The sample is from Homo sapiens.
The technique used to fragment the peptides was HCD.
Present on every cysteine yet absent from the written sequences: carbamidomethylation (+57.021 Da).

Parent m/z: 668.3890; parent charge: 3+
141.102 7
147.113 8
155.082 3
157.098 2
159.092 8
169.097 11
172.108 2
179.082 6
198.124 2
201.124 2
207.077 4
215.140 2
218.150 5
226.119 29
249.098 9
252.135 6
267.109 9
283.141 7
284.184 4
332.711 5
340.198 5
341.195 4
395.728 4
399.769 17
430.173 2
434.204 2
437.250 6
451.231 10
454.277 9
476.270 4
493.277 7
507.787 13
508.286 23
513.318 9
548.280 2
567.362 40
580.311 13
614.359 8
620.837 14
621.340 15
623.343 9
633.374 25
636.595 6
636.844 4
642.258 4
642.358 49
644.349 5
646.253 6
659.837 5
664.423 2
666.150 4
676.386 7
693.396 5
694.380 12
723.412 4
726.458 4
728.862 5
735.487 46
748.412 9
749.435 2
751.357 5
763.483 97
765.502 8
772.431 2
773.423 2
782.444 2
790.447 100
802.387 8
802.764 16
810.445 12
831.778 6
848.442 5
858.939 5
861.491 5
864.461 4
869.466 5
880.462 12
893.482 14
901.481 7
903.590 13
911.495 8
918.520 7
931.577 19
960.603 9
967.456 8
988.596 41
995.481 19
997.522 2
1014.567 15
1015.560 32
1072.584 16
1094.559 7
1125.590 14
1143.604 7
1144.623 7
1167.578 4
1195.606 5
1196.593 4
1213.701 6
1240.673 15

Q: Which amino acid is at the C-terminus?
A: Lysine, symbol K.

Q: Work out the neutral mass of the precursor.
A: 2002.145 Da, calculated as (m/z − 1.00728) × 3.

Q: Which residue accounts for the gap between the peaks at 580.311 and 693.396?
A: Gap of 113.085 observed, consistent with residue mass 113.084 for leucine or isoleucine (L/I).

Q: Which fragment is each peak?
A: 141.102 [PA-CO internal] | 147.113 [y1] | 155.082 [GP internal] | 157.098 [a2] | 169.097 [PA internal] | 198.124 [PQ-CO internal] | 201.124 [y2-NH3] | 218.150 [y2] | 226.119 [PQ internal] | 283.141 [GPQ internal] | 284.184 [b5²⁺] | 332.711 [b6²⁺] | 341.195 [b3] | 395.728 [y7²⁺] | 434.204 [SFQA internal] | 437.250 [b4-NH3] | 451.231 [PAGPQ internal] | 454.277 [b4] | 493.277 [y4] | 508.286 [y9²⁺] | 548.280 [PAGPQP internal] | 567.362 [b5] | 580.311 [y5] | 620.837 [y12²⁺] | 621.340 [y12²⁺ iso1] | 664.423 [b6] | 693.396 [y6] | 735.487 [a7] | 763.483 [b7] | 772.431 [y7-H2O] | 773.423 [y7-NH3] | 790.447 [y7] | 901.481 [y8-NH3] | 931.577 [b9] | 960.603 [a10] | 988.596 [b10] | 1015.560 [y9] | 1072.584 [y10] | 1213.701 [b12] | 1240.673 [y12]

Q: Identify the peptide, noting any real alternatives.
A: (+42.01)-AARLLPVPAGPQPLSFQAK
P(correct): 99%

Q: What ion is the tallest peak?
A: The ion at m/z 790.447 is y7, corresponding to the last 7 residues (PLSFQAK), charge 1+.

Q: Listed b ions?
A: b3, b4, b5, b6, b7, b9, b10 and b12.

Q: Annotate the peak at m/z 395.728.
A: The m/z 395.728 peak is y7²⁺, meaning the last 7 residues (PLSFQAK), charge 2+.

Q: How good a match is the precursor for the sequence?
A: The calculated m/z is 668.3861, so the error is +4.4 ppm.